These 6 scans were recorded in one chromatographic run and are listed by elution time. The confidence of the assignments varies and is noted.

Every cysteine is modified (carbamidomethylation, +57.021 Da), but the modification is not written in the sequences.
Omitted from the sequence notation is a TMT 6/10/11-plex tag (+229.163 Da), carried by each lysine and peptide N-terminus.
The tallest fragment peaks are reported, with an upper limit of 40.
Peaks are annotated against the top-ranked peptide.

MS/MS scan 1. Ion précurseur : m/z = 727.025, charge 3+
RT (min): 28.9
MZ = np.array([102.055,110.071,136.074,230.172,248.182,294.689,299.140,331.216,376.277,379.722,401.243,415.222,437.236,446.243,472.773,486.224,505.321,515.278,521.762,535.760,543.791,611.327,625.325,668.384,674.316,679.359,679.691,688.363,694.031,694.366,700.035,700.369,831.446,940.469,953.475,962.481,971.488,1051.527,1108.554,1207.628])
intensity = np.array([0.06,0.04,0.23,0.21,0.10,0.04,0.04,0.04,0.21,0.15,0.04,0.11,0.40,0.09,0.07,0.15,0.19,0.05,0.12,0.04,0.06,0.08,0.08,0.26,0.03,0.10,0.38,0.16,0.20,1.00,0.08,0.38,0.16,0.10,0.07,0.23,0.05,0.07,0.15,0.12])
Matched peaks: 694.366 precursor-H3PO4 3+ M+1, 437.236 b_6-H3PO4 2+, 668.384 y_3, 136.074 imm. Y, 376.277 y_1, 230.172 tag ion, 694.031 precursor-H3PO4 3+, 505.321 y_2, 831.446 y_4, 486.224 b_6 2+, 379.722 b_5-H3PO4 2+, 1108.554 y_7, 1207.628 y_8, 625.325 b_10-H3PO4 2+, 1051.527 y_6, 543.791 b_9-H3PO4 2+, 102.055 imm. E, 515.278 b_8-H3PO4 2+, 331.216 b_1, 535.760 b_7 2+, 294.689 b_3 2+, 674.316 b_10 2+
Proposed peptide: TTRTS(+79.97)DVGGYYYEK isolated at M+1
Reliability: fair
Alternatives: TTRT(+79.97)SDVGGYYYEK isolated at M+1 (speculative); TT(+79.97)RTSDVGGYYYEK isolated at M+1 (speculative)
Observed mass: 2178.053 Da (M+1 peak)

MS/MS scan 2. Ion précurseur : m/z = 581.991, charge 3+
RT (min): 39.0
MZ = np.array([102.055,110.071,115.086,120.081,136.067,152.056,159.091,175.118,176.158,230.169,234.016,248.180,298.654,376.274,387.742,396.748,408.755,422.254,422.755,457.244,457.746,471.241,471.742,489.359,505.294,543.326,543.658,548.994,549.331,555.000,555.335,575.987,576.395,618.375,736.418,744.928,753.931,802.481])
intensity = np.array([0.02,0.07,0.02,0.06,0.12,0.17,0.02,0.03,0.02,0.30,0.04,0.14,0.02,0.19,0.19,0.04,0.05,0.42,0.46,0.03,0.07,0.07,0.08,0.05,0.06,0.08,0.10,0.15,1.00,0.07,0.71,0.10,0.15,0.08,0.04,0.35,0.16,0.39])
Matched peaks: 549.331 precursor-H3PO4 3+ M+1, 422.755 b_5-H3PO4 2+ M+1, 422.254 b_5-H3PO4 2+, 802.481 y_5, 230.169 tag ion, 387.742 b_4 2+, 376.274 y_1, 548.994 precursor-H3PO4 3+, 471.742 b_5 2+ M+1, 618.375 b_3, 471.241 b_5 2+, 505.294 b_2, 120.081 imm. F, 489.359 y_2, 102.055 imm. E
Proposed peptide: FQLRS(+79.97)PESLK isolated at M+1
Reliability: firm
Observed mass: 1742.951 Da (M+1 peak)

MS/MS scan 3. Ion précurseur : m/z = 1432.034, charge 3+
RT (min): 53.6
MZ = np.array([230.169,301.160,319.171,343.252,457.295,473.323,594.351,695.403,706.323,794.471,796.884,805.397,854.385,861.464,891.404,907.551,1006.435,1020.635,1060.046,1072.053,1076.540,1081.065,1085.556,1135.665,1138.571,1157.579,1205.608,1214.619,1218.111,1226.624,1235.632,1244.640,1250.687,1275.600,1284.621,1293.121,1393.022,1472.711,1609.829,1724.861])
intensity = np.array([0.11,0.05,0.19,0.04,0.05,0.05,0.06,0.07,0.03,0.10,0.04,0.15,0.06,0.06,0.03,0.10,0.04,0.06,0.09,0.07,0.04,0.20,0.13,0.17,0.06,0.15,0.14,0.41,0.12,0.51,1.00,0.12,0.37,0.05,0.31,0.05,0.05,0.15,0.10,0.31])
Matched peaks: 1235.632 y_22-H3PO4 2+, 1250.687 b_9, 1724.861 b_13, 1284.621 y_22 2+, 1081.065 y_19-H3PO4 2+, 319.171 y_3, 1135.665 b_8, 1472.711 y_26-H3PO4 2+, 805.397 y_14-H3PO4 2+, 230.169 tag ion, 1609.829 b_12, 907.551 b_6, 794.471 b_5, 695.403 b_4, 854.385 y_14 2+, 594.351 b_3, 1138.571 y_20-H3PO4 2+, 1020.635 b_7, 457.295 b_2, 301.160 y_3-H2O, 343.252 b_1
Proposed peptide: INHTVILDDPFDDPPDLLIPDRS(+79.97)PEPTREQLDSGR isolated at M+2
Reliability: fair
Alternatives: INHTVILDDPFDDPPDLLIPDRSPEPT(+79.97)REQLDSGR isolated at M+2 (speculative)
Observed mass: 4293.080 Da (M+2 peak)

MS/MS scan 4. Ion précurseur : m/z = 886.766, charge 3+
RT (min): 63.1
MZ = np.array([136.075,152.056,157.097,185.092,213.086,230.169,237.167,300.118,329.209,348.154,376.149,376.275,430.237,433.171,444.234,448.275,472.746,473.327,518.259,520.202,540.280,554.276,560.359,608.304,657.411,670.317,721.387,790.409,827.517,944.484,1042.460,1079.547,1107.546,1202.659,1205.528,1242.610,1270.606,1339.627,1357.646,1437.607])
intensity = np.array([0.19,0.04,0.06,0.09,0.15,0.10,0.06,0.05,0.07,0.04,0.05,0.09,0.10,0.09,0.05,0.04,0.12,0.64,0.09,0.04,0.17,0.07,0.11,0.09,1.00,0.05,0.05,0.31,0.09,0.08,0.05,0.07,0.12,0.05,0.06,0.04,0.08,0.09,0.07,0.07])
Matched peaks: 657.411 y_4, 473.327 y_2, 790.409 b_5-H3PO4, 136.075 imm. Y, 213.086 PD internal, 1107.546 b_8-H3PO4, 560.359 y_3, 230.169 tag ion, 185.092 SP internal, 433.171 PDYG internal, 827.517 y_6, 376.275 y_1, 608.304 b_3, 1270.606 b_9-H3PO4, 944.484 b_7-H3PO4, 1357.646 b_10-H3PO4, 1437.607 b_10-H2O, 329.209 y_4 2+, 157.097 SP-CO internal, 1205.528 b_8, 237.167 y_2 2+, 1202.659 y_9, 721.387 b_4, 376.149 PDY internal, 300.118 SPD internal, 1042.460 b_7, 348.154 YSP internal, 448.275 b_2
Proposed peptide: FACLS(+79.97)PGYYSPDYGLPSPK isolated at M+1
Reliability: firm
Observed mass: 2657.276 Da (M+1 peak)

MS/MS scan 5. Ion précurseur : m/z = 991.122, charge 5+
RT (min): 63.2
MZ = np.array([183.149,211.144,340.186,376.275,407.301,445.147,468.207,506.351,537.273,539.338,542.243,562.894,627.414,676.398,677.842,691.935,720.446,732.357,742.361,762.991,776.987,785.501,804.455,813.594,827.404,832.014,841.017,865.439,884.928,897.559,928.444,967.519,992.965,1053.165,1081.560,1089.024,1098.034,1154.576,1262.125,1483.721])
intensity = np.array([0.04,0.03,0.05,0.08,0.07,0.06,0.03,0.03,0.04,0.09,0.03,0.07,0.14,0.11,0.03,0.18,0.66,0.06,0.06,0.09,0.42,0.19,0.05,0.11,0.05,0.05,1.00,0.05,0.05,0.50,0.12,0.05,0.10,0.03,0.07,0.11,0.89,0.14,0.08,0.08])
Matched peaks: 841.017 b_11 2+, 1098.034 y_16 2+, 720.446 b_9 2+, 897.559 b_12 2+, 776.987 b_10 2+, 691.935 b_8 2+, 627.414 b_7 2+, 1154.576 y_17 2+, 928.444 y_13 2+, 813.594 b_3, 1089.024 y_16-H2O 2+, 676.398 y_3, 992.965 y_14 2+, 539.338 y_2, 376.275 y_1, 1262.125 y_19 2+, 1483.721 y_9, 1081.560 y_6, 407.301 b_3 2+, 562.894 b_6 2+, 732.357 y_16 3+, 742.361 y_9 2+, 884.928 y_12 2+, 804.455 y_4, 832.014 b_11-H2O 2+, 967.519 y_5, 340.186 PLE internal, 183.149 IP-CO internal, 211.144 IP internal, 677.842 y_8 2+, 1053.165 y_25 3+, 506.351 b_5 2+, 542.243 PLESD internal
Proposed peptide: KIIPTLEEGLQLPS(+79.97)PTATSQLPLESDAVECLNYQHYK isolated at M+1
Reliability: fair
Alternatives: KIIPTLEEGLQLPSPTAT(+79.97)SQLPLESDAVECLNYQHYK isolated at M+1 (speculative); KIIPTLEEGLQLPSPT(+79.97)ATSQLPLESDAVECLNYQHYK isolated at M+1 (speculative); KIIPTLEEGLQLPSPTATS(+79.97)QLPLESDAVECLNYQHYK isolated at M+1 (speculative)
Observed mass: 4950.574 Da (M+1 peak)

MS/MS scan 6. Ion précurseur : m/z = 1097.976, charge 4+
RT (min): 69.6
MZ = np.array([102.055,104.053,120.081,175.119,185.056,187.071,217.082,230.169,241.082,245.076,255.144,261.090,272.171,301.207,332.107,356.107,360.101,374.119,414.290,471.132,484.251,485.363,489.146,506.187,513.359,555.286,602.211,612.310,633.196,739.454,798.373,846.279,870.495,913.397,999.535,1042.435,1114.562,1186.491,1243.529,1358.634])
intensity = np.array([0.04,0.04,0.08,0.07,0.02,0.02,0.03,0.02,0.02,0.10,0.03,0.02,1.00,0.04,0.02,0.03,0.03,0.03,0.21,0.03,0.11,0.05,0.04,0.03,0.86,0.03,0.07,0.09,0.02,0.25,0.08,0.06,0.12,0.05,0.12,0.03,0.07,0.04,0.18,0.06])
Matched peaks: 272.171 y_2, 513.359 b_3, 739.454 b_5, 414.290 b_2, 484.251 y_4, 245.076 ED internal, 612.310 y_6, 120.081 imm. F, 798.373 y_8, 175.119 y_1, 485.363 a_3, 913.397 y_9, 301.207 b_1, 1186.491 y_12, 102.055 imm. E, 489.146 EDED internal, 104.053 imm. M, 356.107 EDE-H2O internal, 217.082 SE internal, 374.119 EDE internal, 506.187 NEFD internal, 360.101 DED internal, 255.144 y_2-NH3, 555.286 y_5, 1042.435 y_10, 230.169 tag ion, 332.107 DSE internal, 187.071 DA internal
Proposed peptide: ALVPEM(+15.99)EDEDEEDDSEDAINEFDFLGSGEDGEGAPDPR isolated at M+3
Reliability: fair
Alternatives: ALVPEM(+15.99)EDEDEEDDSEDAIN(+0.98)EFDFLGSGEDGEGAPDPR isolated at M+2 (speculative)
Observed mass: 4387.875 Da (M+3 peak)

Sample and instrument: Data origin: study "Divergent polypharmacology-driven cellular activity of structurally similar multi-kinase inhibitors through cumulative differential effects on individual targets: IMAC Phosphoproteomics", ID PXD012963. The sample comes from Homo sapiens. The study compares two structurally related multi-kinase inhibitors, foretinib and cabozantinib, in lung cancer cells to explain their different anticancer activity. This dataset holds IMAC phosphoproteomics of H1155 cells treated with either drug or DMSO in duplicate, with all six samples combined in one TMT 6-plex pool and split into fractions. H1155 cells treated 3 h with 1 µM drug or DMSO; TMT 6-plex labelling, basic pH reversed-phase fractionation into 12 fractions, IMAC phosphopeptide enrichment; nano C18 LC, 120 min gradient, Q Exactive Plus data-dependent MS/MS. Sample details: strain: NCI-H1155; material: cells; health: lung cancer cell line; dose: 1 µM; time: 3 h; extract: IMAC phosphopeptide enrichment; tmt channels: DMSO vehicle, foretinib, cabozantinib (duplicates each). The protease used was trypsin.